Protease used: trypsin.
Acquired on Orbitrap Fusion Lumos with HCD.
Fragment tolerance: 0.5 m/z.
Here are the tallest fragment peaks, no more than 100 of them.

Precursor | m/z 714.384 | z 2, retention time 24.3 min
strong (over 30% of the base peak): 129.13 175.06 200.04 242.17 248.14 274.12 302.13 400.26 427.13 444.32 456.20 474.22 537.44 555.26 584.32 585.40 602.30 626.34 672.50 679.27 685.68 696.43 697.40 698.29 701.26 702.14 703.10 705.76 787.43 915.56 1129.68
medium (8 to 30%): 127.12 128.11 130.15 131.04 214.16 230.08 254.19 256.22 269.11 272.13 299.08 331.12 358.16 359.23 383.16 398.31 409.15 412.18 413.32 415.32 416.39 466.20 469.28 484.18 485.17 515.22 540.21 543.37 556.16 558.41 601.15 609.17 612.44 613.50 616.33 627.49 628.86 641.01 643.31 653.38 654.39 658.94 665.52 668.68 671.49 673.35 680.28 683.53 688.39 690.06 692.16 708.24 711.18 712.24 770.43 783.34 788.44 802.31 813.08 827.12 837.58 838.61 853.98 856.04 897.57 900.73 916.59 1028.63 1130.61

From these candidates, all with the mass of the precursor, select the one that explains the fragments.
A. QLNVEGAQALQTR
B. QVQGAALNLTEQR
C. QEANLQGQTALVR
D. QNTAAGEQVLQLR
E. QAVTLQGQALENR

It's E: QAVTLQGQALENR.

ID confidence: high, 99%
Peaks accounted for:
* 175.06 = y1
* 915.56 = y8
* 787.43 = y7
* 1129.68 = y10
* 200.04 = b2
* 602.30 = y5
* 400.26 = b4
* 1130.61 = y10 isotope
* 1028.63 = y9
* 272.13 = y2-17
* 299.08 = b3
* 916.59 = y8 isotope
* 383.16 = b4-17